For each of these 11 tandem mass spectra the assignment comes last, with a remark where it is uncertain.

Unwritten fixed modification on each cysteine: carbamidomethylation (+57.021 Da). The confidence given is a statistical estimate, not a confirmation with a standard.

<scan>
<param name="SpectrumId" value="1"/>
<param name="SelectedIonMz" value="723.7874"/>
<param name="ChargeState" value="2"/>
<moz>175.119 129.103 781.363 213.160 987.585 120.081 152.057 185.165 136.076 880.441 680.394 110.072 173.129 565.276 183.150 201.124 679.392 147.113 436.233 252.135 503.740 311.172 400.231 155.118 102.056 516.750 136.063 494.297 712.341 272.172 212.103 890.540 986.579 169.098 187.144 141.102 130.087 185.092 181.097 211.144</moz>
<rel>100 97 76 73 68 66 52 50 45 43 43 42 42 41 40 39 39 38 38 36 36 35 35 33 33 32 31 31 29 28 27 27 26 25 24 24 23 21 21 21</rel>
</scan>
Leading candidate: ISS(ph)TVS(ph)FENFR - possible, 60%; else ISST(ph)VS(ph)FENFR - unlikely, 25%; else IS(ph)STVS(ph)FENFR - unlikely, 15%
The doubt is over which residue is modified.
Source protein: alpha-1,3-glucan synthase (NCU02478, Q7SG86); Protein positions: 1109-1119
Peak identities, assuming the first: 175.119 = y1, 781.363 = y6-H3PO4, 120.081 = F immonium, 880.441 = y7-H3PO4, 173.129 = a2, 565.276 = y4, 201.124 = b2, 436.233 = y3, 102.056 = E immonium, 712.341 = y5

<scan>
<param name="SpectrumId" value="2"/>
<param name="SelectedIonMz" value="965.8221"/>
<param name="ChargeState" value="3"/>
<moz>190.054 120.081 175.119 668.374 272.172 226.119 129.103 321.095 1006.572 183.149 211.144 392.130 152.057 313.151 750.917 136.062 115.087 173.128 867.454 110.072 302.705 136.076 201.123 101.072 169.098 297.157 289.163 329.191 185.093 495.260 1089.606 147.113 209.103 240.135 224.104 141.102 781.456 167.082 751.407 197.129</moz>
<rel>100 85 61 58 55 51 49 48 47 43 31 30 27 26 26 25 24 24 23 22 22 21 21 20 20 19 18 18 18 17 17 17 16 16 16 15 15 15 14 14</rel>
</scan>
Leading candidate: KSQIDTPSETPLPSGAVT(ph)PQLPELGPR - probable, 85%; else something unlisted - unlikely, 15%
Elemental formula: C123H204N33O45P; Bonds covered: 6 of 26; Source protein: RNA helicase (NCU05802, Q7S5P1); Protein positions: 241-267; Stretches of unproven order: K1-T18, P19-Q20, P22-L24
Peak identities: 175.119 = y1, 668.374 = y6, 272.172 = y2, 1006.572 = y9, 313.151 = PSGA internal, 750.917 = y15-H3PO4^2, 101.072 = Q immonium, 329.191 = y3, 1089.606 = y10-H3PO4, 781.456 = y7

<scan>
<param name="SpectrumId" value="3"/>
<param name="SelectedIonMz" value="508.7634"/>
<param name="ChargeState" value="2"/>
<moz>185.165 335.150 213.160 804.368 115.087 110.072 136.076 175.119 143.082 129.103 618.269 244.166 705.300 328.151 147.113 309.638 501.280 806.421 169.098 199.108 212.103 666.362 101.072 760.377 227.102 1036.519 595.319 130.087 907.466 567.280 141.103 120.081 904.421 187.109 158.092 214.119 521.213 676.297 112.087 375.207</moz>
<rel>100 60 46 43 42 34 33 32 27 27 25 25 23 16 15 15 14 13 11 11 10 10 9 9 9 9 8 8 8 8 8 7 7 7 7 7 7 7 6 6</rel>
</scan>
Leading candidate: IVVSPADCR - confident, 99%
Elemental formula: C42H73N13O14S; Bonds covered: 6 of 8; Source protein: Phosphatidylserine decarboxylase proenzyme 2 (PSD2, Q1K8E2); Protein positions: 819-827; Stretches of unproven order: I1-V2, A6-D7
Peak identities: 185.165 = a2, 335.150 = y2, 213.160 = b2, 804.368 = y7, 175.119 = y1, 618.269 = y5, 705.300 = y6, 309.638 = y5^2, 169.098 = PA internal, 141.103 = PA-CO internal, 187.109 = VS internal, 158.092 = y1-NH3, 521.213 = y4, 112.087 = R-NH3 immonium

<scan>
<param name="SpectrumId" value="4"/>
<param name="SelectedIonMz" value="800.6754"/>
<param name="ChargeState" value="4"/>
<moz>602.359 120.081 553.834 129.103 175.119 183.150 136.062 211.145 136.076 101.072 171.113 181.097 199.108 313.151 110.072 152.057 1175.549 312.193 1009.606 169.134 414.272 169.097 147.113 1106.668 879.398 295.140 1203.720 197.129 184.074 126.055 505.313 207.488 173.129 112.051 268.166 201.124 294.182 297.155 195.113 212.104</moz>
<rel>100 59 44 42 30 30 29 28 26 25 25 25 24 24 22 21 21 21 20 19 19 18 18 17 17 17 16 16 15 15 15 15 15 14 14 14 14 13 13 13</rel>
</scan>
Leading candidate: SAQSS(ph)PKLPAQPTNPLTPTPPPVAAEKPAVK - unlikely, 35%; else S(ph)AQSSPKLPAQPTNPLTPTPPPVAAEKPAVK - unlikely, 15%; else SAQS(ph)SPKLPAQPTNPLTPTPPPVAAEKPAVK - unlikely, 10%; else something unlisted - possible, 40%
The doubt is over which residue is modified.
Peak identities, assuming the first: 602.359 = y12^2, 553.834 = y11^2, 129.103 = y1-H2O, 101.072 = Q immonium, 313.151 = PTN internal, 1175.549 = b11, 312.193 = PLT internal, 1009.606 = y10, 414.272 = y4, 147.113 = y1, 1106.668 = y11, 879.398 = b8, 295.140 = PTN-H2O internal, 1203.720 = y12, 268.166 = PVA internal, 294.182 = PPV internal, 297.155 = PAQ internal

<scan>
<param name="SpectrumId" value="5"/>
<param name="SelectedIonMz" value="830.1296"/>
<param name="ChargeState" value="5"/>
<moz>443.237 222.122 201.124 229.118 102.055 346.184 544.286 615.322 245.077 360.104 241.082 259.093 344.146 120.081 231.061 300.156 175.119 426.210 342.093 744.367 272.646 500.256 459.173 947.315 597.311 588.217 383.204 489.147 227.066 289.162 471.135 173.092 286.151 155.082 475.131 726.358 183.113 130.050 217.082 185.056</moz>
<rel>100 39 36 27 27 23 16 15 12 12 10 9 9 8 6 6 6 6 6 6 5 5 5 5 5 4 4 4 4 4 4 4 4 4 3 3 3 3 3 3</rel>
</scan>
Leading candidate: VEDDEDEDIDALIEDLES(ph)HDGHDAEEEEEEATPGGGR - probable, 90%
Elemental formula: C163H245N44O81P; Bonds covered: 12 of 36; Source protein: Plasma membrane ATPase (pma-1, P07038); Protein positions: 37-73; Stretches of unproven order: V1-E2, D6-D8, I9-E29
Peak identities: 443.237 = y5, 222.122 = y5^2, 201.124 = a2, 229.118 = b2, 102.055 = E immonium, 346.184 = y4, 544.286 = y6, 615.322 = y7, 245.077 = ED internal, 360.104 = EDD internal, 241.082 = EE-H2O internal, 259.093 = EE internal, 344.146 = b3, 231.061 = DD internal, 300.156 = IDA internal, 175.119 = y1, 426.210 = y5-NH3, 342.093 = EDD-H2O internal, 744.367 = y8, 272.646 = y6^2, 459.173 = b4, 947.315 = b8, 597.311 = y7-H2O, 588.217 = b5, 489.147 = EDDE internal, 227.066 = ED-H2O internal, 289.162 = y3, 173.092 = AT internal, 155.082 = PG internal, 475.131 = DDED internal, 726.358 = y8-H2O, 217.082 = ED-CO internal

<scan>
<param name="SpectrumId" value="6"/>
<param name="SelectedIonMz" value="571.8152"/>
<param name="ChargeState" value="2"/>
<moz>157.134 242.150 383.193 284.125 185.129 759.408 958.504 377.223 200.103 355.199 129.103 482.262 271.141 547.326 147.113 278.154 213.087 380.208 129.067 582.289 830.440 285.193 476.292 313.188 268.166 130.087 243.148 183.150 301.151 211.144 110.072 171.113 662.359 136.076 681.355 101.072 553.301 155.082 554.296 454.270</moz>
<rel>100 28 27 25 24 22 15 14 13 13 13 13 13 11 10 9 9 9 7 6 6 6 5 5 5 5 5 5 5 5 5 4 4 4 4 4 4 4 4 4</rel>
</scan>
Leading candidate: AIGAAPDAVVMK - confident, 99%
Elemental formula: C50H87N13O15S; Bonds covered: 10 of 11; Source protein: ATP synthase subunit F (NCU05220, Q7S8I6); Protein positions: 22-33; Stretches of unproven order: A1-I2
Peak identities: 157.134 = a2, 242.150 = b3, 383.193 = PDAV internal, 284.125 = APD internal, 185.129 = b2, 759.408 = y7, 958.504 = y10, 377.223 = y3, 200.103 = GAA internal, 129.103 = y1-H2O, 482.262 = PDAVV internal, 547.326 = y5, 147.113 = y1, 278.154 = y2, 213.087 = PD internal, 380.208 = y7^2, 129.067 = GA internal, 830.440 = y8, 285.193 = a4, 476.292 = y4, 313.188 = b4, 130.087 = y1-NH3, 171.113 = IG internal, 662.359 = y6, 101.072 = GA-CO internal

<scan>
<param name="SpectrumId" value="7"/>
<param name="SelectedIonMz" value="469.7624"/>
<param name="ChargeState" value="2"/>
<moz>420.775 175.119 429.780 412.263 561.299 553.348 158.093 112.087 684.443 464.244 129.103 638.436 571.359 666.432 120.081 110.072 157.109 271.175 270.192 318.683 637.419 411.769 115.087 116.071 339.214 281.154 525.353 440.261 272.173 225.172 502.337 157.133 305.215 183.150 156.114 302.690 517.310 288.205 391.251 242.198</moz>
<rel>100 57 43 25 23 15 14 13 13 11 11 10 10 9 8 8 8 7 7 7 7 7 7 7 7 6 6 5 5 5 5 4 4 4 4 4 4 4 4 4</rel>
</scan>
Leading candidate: RLS(ph)TLLR - confident, 98%
Elemental formula: C37H72N13O13P; Bonds covered: 4 of 6; Source protein: Bifunctional lycopene cyclase/phytoene synthase (al-2, P37295); Protein positions: 591-597; Stretches of unproven order: R1-L2, T4-L5
Peak identities: 420.775 = precursor-H3PO4^2, 175.119 = y1, 553.348 = b5-H3PO4, 158.093 = y1-NH3, 112.087 = R-NH3 immonium, 684.443 = y6-H3PO4, 571.359 = y5-H3PO4, 666.432 = b6-H3PO4, 157.109 = y1-H2O, 271.175 = y2-NH3, 270.192 = b2, 339.214 = b3-H3PO4, 440.261 = b4-H3PO4, 502.337 = y4, 288.205 = y2, 242.198 = a2

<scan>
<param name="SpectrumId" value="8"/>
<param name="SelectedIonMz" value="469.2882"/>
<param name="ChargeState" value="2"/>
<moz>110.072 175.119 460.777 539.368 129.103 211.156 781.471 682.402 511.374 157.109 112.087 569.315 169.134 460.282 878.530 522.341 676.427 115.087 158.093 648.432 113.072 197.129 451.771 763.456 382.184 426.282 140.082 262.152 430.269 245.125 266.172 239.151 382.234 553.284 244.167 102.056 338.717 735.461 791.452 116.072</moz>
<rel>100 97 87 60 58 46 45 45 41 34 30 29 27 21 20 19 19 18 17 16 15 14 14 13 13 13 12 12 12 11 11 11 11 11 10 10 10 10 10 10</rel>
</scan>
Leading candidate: RVIGIHSR - confident, 99%
Elemental formula: C40H72N16O10; Bonds covered: 7 of 7; Source protein: Elongation factor 3 (NCU07922, Q7S9Z6); Protein positions: 808-815; Stretches of unproven order: none
Peak identities: 110.072 = H immonium, 175.119 = y1, 460.777 = precursor-NH3^2, 539.368 = b5, 781.471 = y7, 682.402 = y6, 511.374 = a5, 157.109 = y1-H2O, 112.087 = R-NH3 immonium, 569.315 = y5, 460.282 = precursor-H2O^2, 522.341 = b5-NH3, 676.427 = b6, 158.093 = y1-NH3, 648.432 = a6, 763.456 = b7, 382.184 = y3-NH3, 426.282 = b4, 262.152 = y2, 245.125 = y2-NH3, 239.151 = b2-NH3, 382.234 = b7^2, 338.717 = b6^2, 735.461 = a7

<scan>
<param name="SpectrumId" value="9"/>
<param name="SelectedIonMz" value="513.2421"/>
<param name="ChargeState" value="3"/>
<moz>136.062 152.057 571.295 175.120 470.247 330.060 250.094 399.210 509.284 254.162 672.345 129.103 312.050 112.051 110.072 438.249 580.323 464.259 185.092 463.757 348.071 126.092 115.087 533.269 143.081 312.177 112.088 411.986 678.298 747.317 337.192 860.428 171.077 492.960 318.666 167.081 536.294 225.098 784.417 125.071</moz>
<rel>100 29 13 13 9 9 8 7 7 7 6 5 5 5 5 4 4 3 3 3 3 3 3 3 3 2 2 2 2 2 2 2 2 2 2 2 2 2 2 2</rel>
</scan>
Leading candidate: RPT(ph)TAASTTTASHR - possible, 55%; else RPTT(ph)AASTTTASHR - possible, 40%
The doubt is over which residue is modified.
Source protein: ELK domain-containing protein (NCU04826, Q7S6K9); Protein positions: 159-172
Peak identities, assuming the first: 571.295 = y5, 175.120 = y1, 470.247 = y4, 399.210 = y3, 509.284 = b5-H3PO4, 254.162 = b2, 672.345 = y6, 110.072 = H immonium, 438.249 = b4-H3PO4, 580.323 = b6-H3PO4, 312.177 = y2, 112.088 = R-NH3 immonium, 678.298 = b6, 747.317 = b7-H2O, 860.428 = y8

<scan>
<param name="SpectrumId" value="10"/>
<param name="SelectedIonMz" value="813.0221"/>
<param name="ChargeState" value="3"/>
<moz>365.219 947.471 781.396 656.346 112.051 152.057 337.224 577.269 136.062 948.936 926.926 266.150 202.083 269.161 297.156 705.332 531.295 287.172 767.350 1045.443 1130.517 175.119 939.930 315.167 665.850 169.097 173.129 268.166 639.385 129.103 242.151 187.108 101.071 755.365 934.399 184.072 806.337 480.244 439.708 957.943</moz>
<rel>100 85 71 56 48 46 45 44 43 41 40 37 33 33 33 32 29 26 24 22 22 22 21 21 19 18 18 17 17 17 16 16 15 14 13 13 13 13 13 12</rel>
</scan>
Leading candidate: GGSLQPMDRPTS(ph)PVQNDSSNNR - likely, 80%; else GGSLQPMDRPT(ph)SPVQNDSSNNR - unlikely, 10%
The doubt is over which residue is modified.
Source protein: Checkpoint protein kinase (NCU00978, Q7SGE4); Protein positions: 140-161
Peak identities, assuming the first: 577.269 = y5, 948.936 = y17-H3PO4^2, 202.083 = b3, 297.156 = b4-H2O, 287.172 = a4, 1130.517 = y10, 175.119 = y1, 315.167 = b4, 101.071 = Q immonium, 934.399 = y8, 184.072 = b3-H2O, 806.337 = y7

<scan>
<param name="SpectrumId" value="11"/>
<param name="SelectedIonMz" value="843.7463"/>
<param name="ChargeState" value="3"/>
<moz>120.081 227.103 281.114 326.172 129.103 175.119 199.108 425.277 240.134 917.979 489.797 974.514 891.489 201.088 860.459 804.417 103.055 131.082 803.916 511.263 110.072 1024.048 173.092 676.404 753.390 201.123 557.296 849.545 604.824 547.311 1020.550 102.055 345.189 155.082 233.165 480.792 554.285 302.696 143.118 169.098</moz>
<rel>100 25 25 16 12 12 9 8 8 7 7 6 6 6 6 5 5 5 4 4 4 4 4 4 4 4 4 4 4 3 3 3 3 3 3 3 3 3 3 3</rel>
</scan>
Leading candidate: SAPEVIDLTLS(ph)DDDEPPRPVKR - probable, 90%; else SAPEVIDLT(ph)LSDDDEPPRPVKR - unlikely, 5%
The doubt is over which residue is modified.
Elemental formula: C105H174N29O41P; Bonds covered: 5 of 21; Source protein: MIZ zinc finger protein (NCU06213, U9W851); Protein positions: 491-512; Stretches of unproven order: S1-D12, P16-K21
Peak identities, assuming the first: 326.172 = PEV internal, 175.119 = y1, 425.277 = y7^2, 917.979 = y16-H3PO4^2, 489.797 = y8^2, 974.514 = y17-H3PO4^2, 860.459 = y15-H3PO4^2, 804.417 = y14-H3PO4^2 M+1, 131.082 = a2, 803.916 = y14-H3PO4^2, 1024.048 = y18-H3PO4^2, 753.390 = y13-H3PO4^2, 849.545 = y7, 604.824 = y10^2, 547.311 = y9^2, 102.055 = E immonium, 480.792 = y8-H2O^2, 554.285 = PEVID internal

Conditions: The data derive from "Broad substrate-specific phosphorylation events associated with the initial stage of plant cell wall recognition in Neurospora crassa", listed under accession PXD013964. Taxon: Neurospora crassa. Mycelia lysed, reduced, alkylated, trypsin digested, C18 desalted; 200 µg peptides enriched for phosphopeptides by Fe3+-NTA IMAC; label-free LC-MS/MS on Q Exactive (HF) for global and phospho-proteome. Proteolysis: trypsin.